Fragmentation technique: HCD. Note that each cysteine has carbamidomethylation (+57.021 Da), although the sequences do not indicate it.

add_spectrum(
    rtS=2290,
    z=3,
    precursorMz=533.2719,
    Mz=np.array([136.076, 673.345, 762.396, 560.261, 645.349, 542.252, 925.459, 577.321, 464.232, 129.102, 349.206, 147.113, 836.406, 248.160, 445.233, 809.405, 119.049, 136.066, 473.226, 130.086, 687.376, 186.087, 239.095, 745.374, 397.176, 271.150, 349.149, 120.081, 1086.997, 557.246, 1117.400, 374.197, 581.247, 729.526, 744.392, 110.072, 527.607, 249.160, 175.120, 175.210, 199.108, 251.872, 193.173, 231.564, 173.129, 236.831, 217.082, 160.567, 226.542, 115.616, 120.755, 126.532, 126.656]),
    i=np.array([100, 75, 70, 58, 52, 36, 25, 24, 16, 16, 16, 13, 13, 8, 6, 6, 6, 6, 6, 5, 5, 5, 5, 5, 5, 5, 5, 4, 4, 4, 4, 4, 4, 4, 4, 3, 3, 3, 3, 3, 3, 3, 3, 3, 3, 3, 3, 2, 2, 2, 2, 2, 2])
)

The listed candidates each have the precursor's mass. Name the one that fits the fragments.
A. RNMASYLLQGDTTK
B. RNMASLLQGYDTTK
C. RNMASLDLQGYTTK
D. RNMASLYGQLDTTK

D: RNMASLYGQLDTTK.

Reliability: 99%
Ions assigned: imm(Y) (136.076) | b6 (673.345) | y7 (762.396) | b5 (560.261) | a6 (645.349) | b5-18 (542.252) | y8 (925.459) | y5 (577.321) | y4 (464.232) | y1-18 (129.102) | y3 (349.206) | y1 (147.113) | b7 (836.406) | y2 (248.160) | a4 (445.233) | b4 (473.226) | y1-17 (130.086) | y6-18 (687.376) | GQ internal (186.087) | y7-17 (745.374) | b2 (271.150) | YGQ internal (349.149) | a3 (374.197) | y7-18 (744.392) | DT internal (217.082)